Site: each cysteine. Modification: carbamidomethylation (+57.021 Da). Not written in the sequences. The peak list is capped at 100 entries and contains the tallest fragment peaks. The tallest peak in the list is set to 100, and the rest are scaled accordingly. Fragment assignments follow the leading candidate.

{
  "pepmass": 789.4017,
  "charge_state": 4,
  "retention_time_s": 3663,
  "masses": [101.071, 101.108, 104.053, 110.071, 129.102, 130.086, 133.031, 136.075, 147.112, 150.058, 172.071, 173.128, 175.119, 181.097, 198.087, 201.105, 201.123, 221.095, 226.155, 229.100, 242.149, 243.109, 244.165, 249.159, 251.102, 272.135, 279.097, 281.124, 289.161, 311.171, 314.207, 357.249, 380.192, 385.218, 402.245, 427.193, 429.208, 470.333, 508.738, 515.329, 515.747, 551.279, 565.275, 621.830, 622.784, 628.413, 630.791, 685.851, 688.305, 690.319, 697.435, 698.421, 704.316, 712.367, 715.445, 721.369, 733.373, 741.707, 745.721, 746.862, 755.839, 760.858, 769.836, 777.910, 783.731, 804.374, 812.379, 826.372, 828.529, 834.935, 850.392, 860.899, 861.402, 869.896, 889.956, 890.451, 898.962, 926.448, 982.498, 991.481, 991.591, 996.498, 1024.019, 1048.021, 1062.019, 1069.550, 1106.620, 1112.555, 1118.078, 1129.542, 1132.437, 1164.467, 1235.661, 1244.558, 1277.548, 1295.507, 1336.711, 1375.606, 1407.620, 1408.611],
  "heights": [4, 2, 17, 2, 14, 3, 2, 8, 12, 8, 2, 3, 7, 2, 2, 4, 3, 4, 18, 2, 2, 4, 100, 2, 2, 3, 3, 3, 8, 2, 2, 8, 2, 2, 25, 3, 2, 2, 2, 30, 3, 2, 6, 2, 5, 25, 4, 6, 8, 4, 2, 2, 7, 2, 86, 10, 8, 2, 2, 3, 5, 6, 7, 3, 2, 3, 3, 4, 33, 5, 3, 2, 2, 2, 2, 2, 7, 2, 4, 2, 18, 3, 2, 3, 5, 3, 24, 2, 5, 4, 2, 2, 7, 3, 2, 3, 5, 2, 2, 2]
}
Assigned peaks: 150.058 = y1 +M, 221.095 = y2 +A, 380.192 = b3 +EIH, 508.738 = b8^2+, 1129.542 = b9 +L, 565.275 = b9^2+, 685.851 = b11^2+ +LQ, 721.369 = b12^2+ +A, 777.910 = b13^2+ +L, 834.935 = b14^2+ +N, 898.962 = b15^2+ +Q, 1048.021 = b18^2+ +PSN, 741.707 = b19^3+ +Q, 861.402 = b7-H2O, 712.367 = b12-H2O^2+, 889.956 = b15-H2O^2+, 890.451 = b15-NH3^2+, 982.498 = b17-NH3^2+, 101.071 = imm. Q, 104.053 = imm. M, 110.071 = imm. H
Top hit: EIHHSFQHLLQALNQPSNQLQLSVGNAM
P(correct): 90%
Mods: none
Molecular formula: C137H216N42O42S
Theoretical neutral mass: 3153.5778 Da
Share of listed intensity explained: 14%
Backbone bonds with an ion: 12 of 27
Precursor neutral mass: 3153.578 Da
Cleavage: one end was not made by the enzyme

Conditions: Protein digestion was performed with trypsin. The instrument used was Q Exactive HF-X.